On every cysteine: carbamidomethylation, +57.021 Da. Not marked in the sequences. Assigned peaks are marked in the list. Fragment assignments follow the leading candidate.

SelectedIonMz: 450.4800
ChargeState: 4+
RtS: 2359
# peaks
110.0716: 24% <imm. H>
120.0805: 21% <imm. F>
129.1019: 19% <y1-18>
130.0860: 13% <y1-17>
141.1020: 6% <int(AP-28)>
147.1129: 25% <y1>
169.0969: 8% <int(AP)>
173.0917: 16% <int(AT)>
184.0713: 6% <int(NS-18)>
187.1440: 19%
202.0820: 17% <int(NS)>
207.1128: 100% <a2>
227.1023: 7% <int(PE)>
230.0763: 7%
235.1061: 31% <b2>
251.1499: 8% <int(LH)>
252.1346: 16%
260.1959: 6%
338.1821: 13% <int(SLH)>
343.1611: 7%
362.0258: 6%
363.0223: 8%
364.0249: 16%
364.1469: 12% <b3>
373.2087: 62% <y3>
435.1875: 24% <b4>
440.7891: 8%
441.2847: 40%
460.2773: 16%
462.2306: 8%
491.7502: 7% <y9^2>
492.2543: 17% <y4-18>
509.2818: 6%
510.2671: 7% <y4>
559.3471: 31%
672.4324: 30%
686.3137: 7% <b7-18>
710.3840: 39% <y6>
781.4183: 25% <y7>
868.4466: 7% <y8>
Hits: {"SFEAPATINSASLHPEK": 0.99}
PTMs: none
Calculated monoisotopic mass: 1797.8897 Da
Precursor mass error: +0.6 ppm
Share of listed intensity explained: 70%
Source protein: Serine-threonine kinase receptor-associated protein (STRAP, Q9Y3F4)
Position in protein: 219-235
Taxon: Homo sapiens
Order not fixed by the main ion series: S1-F2, P5-I8, S12-L13, P15-E16

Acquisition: Sample from Homo sapiens. The proteins were cleaved with trypsin. MS/MS fragmentation: HCD.